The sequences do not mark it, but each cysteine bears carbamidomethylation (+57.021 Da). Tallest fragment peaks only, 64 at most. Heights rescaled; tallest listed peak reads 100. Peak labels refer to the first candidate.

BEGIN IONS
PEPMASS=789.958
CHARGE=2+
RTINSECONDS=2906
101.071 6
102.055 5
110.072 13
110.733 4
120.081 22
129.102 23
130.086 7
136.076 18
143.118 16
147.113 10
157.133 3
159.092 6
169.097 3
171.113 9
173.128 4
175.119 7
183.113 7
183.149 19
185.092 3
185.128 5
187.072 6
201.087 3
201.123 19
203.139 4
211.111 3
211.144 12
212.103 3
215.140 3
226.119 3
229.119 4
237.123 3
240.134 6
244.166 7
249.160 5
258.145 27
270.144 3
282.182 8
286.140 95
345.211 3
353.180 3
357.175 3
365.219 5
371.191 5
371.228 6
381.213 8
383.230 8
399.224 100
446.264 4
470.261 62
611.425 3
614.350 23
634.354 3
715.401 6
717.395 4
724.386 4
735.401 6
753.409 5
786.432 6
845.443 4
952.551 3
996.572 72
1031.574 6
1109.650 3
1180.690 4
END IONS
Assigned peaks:
- 147.113: y_1
- 244.166: y_2
- 345.211: y_3
- 446.264: y_4
- 614.350: y_6
- 715.401: y_7
- 786.432: y_8
- 996.572: y_10
- 1109.650: y_11
- 1180.690: y_12
- 187.072: b_2
- 286.140: b_3
- 399.224: b_4
- 470.261: b_5
- 129.102: y_1-H2O
- 130.086: y_1-NH3
- 381.213: b_4-H2O
- 102.055: a_1
- 258.145: a_3
- 371.228: a_4
- 157.133: internal-IA-CO
- 169.097: internal-PA
- 183.149: internal-IP-CO
- 185.128: internal-IA
- 211.144: internal-IP
- 270.144: internal-ATP
- 282.182: internal-AIP
- 371.191: internal-TPAT
- 383.230: internal-PLAT
Top candidate: [+42.0106]-SGVIAIPLATPATTPK (high)
PTMs: acetylation on the N-terminus
Chemical formula: C72H123N17O22
Bond coverage: 12 of 15
Observed mass: 1577.901 Da

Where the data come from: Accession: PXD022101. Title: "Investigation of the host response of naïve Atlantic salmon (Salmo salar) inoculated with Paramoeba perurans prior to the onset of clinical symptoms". Sample: Salmo salar. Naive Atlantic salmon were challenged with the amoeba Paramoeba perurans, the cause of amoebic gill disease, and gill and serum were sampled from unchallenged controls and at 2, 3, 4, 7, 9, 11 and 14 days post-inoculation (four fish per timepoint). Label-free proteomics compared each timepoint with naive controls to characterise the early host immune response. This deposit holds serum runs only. Digest: trypsin. Instrument = Q Exactive; fragmentation = HCD.